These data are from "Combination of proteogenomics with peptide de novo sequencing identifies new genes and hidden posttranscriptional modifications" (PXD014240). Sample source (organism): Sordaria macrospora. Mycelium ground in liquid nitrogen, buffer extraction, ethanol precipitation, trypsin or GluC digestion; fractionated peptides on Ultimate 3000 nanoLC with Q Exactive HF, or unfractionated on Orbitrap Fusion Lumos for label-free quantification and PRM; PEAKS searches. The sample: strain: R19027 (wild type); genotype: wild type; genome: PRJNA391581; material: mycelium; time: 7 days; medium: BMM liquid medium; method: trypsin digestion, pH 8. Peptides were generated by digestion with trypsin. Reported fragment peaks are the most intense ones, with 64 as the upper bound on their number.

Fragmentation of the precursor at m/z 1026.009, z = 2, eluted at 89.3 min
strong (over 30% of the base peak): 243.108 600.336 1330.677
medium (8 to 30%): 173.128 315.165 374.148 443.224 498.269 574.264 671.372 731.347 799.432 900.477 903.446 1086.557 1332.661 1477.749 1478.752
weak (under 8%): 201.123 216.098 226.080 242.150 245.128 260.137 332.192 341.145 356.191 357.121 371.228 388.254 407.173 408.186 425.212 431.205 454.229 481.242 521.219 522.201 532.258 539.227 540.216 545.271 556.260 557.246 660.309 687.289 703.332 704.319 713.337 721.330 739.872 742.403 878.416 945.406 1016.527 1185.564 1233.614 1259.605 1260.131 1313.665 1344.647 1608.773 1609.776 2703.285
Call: SINQMFPFWTGAAPDQLK [firm, 99%]
PTMs: none
Elemental formula: C95H139N23O26S
Theoretical neutral mass: 2049.9982 Da
Cleavages seen: 13 of 17
Protein: Trehalase (SMACR_00220, A0A8S9A3Y8)
Species: Sordaria macrospora
Specificity: one end was not made by the enzyme
Order not fixed by the main ion series: S1-I2, P14-D15, Q16-K18
Fragment ions: 388.254 y_3 +QLK | 600.336 y_5 +PD | 671.372 y_6 +A | 742.403 y_7 +A | 799.432 y_8 +G | 900.477 y_9 +T | 1086.557 y_10 +W | 1233.614 y_11 +F | 1330.677 y_12 +P | 1477.749 y_13 +F | 1608.773 y_14 +M | 201.123 b_2 +SI | 315.165 b_3 +N | 443.224 b_4 +Q | 574.264 b_5 +M | 721.330 b_6 +F | 371.228 y_3-NH3 | 1313.665 y_12-NH3 | 425.212 b_4-H2O | 556.260 b_5-H2O | 557.246 b_5-NH3 | 703.332 b_6-H2O | 173.128 a_2 | 242.150 int QL | 243.108 int NQ | 245.128 int FP | 341.145 int PDQ | 356.191 int INQ | 374.148 int NQM | 407.173 int QMF | 431.205 int PFW | 454.229 int PDQL | 521.219 int NQMF | 532.258 int PFWT | 660.309 int PFWTGA | 1478.752 y_13 M+1 | 1609.776 y_14 M+1